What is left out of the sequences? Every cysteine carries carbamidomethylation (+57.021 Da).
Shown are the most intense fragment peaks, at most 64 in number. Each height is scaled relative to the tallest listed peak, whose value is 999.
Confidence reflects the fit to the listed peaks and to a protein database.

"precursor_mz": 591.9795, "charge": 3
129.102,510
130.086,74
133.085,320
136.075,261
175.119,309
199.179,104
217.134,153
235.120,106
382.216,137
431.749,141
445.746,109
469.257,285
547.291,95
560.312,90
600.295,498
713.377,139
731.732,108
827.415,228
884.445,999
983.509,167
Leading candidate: HPKPSPFVGNLMFFR
Certainty: secure
Mods: none; Molecular formula: C85H124N22O18S; Mass error: -1.0 ppm; Share of listed intensity explained: 61%; Backbone bonds with an ion: 9 of 14; From protein: Thromboxane-A synthase (Tbxas1, P36423); Protein positions: 46-60; Organism: Mus musculus; Observed mass: 1772.917 Da
Annotated peaks:
* 175.119 = y1
* 235.120 = b2
* 445.746 = b8^2
* 469.257 = y3
* 547.291 = b5
* 600.295 = y4
* 713.377 = y5
* 827.415 = y6
* 884.445 = y7
* 983.509 = y8

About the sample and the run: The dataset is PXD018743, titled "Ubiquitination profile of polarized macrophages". The sample was prepared from Mus musculus. Urea lysis, DTT reduction, iodoacetamide alkylation, trypsin digestion, C18 desalting, K-ε-GG antibody enrichment (PTMScan); nanoLC on 30 cm C18 column, Q Exactive Plus data-dependent top 10, positive mode. The sample: material: macrophages; treatment: vehicle (PBS); extract: K-ε-GG ubiquitin remnant peptide enrichment. Enzymatic digestion was performed using trypsin. Fragmentation mode: HCD.